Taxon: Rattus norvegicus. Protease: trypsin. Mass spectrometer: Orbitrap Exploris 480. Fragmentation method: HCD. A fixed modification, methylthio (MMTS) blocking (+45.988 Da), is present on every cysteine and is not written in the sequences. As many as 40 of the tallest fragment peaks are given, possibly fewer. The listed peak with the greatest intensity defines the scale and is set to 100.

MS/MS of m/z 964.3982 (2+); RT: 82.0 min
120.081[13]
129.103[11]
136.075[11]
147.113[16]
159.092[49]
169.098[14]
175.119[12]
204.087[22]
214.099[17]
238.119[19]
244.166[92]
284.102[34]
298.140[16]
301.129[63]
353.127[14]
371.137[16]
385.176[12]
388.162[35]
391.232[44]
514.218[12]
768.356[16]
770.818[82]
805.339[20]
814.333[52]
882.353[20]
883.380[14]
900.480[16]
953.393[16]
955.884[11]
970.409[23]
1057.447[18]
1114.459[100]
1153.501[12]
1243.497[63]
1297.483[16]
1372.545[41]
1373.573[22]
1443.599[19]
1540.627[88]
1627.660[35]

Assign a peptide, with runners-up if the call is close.
WNSPAEEGSSDCEVFPK (0.99)

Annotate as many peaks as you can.
120.081 -> imm F, 129.103 -> y1-18, 147.113 -> y1, 159.092 -> imm W, 169.098 -> internal PA, 244.166 -> y2, 284.102 -> b2-17, 298.140 -> internal PAE, 301.129 -> b2, 371.137 -> b3-17, 388.162 -> b3, 391.232 -> y3, 768.356 -> y6, 770.818 -> y14^2, 805.339 -> y15-18^2, 814.333 -> b7, 883.380 -> y7, 953.393 -> y8-17, 955.884 -> precursor-17^2, 970.409 -> y8, 1057.447 -> y9, 1114.459 -> y10, 1243.497 -> y11, 1372.545 -> y12, 1443.599 -> y13, 1540.627 -> y14, 1627.660 -> y15

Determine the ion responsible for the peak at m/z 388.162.
The peak at m/z 388.162 is the ion b3, which here means the first 3 residues (WNS), charge 1+.